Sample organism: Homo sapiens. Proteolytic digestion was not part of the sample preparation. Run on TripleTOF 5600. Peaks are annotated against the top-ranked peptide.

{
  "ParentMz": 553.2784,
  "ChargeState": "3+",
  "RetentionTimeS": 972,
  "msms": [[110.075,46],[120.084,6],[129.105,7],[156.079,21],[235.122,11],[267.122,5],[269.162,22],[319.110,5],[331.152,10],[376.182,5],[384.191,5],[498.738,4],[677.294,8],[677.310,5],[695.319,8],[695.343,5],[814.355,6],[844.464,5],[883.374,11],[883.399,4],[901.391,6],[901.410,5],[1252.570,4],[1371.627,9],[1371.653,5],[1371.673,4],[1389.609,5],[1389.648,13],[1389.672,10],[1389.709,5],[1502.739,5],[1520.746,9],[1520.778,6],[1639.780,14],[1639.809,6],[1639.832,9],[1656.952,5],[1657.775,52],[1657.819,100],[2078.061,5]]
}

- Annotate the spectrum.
  156.079: y1
235.122: b2
269.162: y2
331.152: b3-H2O
384.191: y3
498.738: b9-H2O(2+)
677.294: b6
695.319: b12(2+)
814.355: b7
844.464: y7
883.374: b8-H2O
901.391: b8
1371.653: b12-H2O
1389.648: b12
1502.739: b13
1520.746: y13
1657.819: p

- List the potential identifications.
  HPNQEAHSLFLDIH
Probability: 99%
Other possibilities: -

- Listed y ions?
  y1, y2, y3, y7 and y13.